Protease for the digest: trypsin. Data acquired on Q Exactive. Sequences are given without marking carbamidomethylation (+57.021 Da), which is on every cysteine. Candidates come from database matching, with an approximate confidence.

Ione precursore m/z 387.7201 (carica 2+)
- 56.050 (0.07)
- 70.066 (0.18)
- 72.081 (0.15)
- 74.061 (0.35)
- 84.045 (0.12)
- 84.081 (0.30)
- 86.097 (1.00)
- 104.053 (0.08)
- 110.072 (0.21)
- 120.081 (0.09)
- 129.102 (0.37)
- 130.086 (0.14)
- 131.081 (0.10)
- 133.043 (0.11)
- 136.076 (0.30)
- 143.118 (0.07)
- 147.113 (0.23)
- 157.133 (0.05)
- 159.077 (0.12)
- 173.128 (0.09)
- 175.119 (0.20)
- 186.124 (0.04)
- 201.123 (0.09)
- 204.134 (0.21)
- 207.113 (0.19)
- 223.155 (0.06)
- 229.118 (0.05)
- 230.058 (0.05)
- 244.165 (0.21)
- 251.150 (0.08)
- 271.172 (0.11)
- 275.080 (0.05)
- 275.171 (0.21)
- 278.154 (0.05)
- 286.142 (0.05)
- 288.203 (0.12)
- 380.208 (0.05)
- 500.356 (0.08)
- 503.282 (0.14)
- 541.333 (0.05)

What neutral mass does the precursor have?
Applying (m/z − 1.00728) × 2 yields 773.426 Da.

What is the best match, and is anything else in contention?
- TGIDIAGK (99%)

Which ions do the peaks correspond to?
ion	m/z
imm(L/I)	86.097
y1-H2O	129.102
a1	74.061
imm(K-NH3)	84.081
y1	147.113
a3	244.165
y3	275.171
y2	204.134
y5	503.282
y1-NH3	130.086
b2	159.077
a2	131.081
internal ID-CO	201.123
internal GID	286.142
internal ID	229.118
y2-H2O	186.124

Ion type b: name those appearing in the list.
b2.

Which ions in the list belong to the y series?
y1, y2, y3 and y5.